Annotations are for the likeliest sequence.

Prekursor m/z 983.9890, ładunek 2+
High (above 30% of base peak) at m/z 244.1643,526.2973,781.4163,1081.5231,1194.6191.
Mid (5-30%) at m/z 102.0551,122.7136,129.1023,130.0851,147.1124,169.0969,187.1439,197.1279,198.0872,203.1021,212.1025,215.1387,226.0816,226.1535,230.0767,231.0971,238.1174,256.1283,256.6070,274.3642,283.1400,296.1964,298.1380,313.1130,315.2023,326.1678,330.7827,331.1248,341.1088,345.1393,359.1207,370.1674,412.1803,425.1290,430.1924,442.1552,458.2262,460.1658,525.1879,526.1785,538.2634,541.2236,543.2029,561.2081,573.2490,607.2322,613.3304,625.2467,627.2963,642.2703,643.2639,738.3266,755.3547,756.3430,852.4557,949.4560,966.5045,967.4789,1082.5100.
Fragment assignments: y1 +K at 147.1124 | y2 +P at 244.1643 | y3 +A at 315.2023 | y5 +PN at 526.2973 | y6 +S at 613.3304 | y8 +PA at 781.4163 | y9 +A at 852.4557 | y10 +N at 966.5045 | y11 +D at 1081.5231 | y12 +I at 1194.6191 | b2 +IT at 215.1387 | b4 +EN at 458.2262 | b5 +D at 573.2490 | y1-H2O at 129.1023 | y1-NH3 at 130.0851 | y2-H2O at 226.1535 | b2-H2O at 197.1279 | b3-H2O at 326.1678 | b7-H2O at 755.3547 | b7-NH3 at 756.3430 | a2 at 187.1439 | internal AP at 169.0969 | internal TE-CO at 203.1021 | internal PN at 212.1025 | internal ND at 230.0767 | internal TE at 231.0971 | internal PAS-H2O at 238.1174 | internal PAS at 256.1283 | internal NAP at 283.1400 | internal NDT-H2O at 313.1130 | internal NDT at 331.1248 | internal END-H2O at 341.1088 | internal TEN at 345.1393 | internal END at 359.1207 | internal NDTV at 430.1924 | internal TEND at 460.1658 | internal PASPNA at 538.2634 | immonium E at 102.0551
Putative IDs:
1. ITENDTVIDNAPASPNAPK [0.99]
Chemical formula: C83H135N23O32; Mass error: -0.5 ppm; Matched intensity: 76%; Cleavages seen: 13 of 18; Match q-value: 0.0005; Observed mass: 1965.963 Da

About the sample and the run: Proteolytic enzyme: trypsin. Data were collected with HCD fragmentation on Q Exactive.